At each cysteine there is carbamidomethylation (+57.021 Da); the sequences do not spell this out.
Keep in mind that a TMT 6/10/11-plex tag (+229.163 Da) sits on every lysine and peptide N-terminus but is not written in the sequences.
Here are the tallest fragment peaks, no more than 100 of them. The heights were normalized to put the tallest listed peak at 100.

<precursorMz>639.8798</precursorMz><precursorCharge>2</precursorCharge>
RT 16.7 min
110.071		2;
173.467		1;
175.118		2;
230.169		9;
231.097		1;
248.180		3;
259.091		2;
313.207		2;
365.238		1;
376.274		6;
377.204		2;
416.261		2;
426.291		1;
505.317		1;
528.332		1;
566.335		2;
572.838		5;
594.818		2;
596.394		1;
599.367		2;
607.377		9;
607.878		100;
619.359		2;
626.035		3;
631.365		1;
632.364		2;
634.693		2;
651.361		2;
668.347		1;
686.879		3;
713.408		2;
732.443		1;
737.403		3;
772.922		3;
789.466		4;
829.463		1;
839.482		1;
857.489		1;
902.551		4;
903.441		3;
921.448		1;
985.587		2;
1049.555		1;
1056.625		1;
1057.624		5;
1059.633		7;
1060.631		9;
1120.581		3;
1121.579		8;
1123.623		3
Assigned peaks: 376.274 (y1 +K) | 505.317 (y2 +E) | 619.359 (y3 +N) | 732.443 (y4 +L) | 789.466 (y5 +G) | 902.551 (y6 +L) | 377.204 (b1 +M[Oxidation]) | 426.291 (b2-CH4SO) | 596.394 (b4-CH4SO) | 839.482 (b6-CH4SO) | 607.878 (p-CH4SO 2+) | 631.365 (p-NH3 2+) | 230.169 (tag ion)
Rank 1: M[Oxidation]LGLNEK
Confidence: probable, 90%
Error: +2.5 ppm
Backbone bonds with an ion: 6 of 6
Taxon: Chaetomium thermophilum
Observed mass: 1277.745 Da

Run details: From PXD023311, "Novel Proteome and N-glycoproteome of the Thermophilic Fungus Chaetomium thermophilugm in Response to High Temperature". The sample derives from Thermochaetoides thermophila. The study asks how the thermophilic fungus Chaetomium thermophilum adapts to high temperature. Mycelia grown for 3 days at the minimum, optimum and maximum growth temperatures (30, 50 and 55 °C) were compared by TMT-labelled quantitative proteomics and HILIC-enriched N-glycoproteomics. Sample conditions: strain: CGMCC 3.17990; material: mycelium; medium: CCM medium; time: 3 days growth; temperature: 30, 50 and 55 °C mixed in one TMT set; fraction: 12. Proteins were proteolysed with trypsin. Tandem mass spectra were obtained on Q Exactive Plus by means of HCD fragmentation.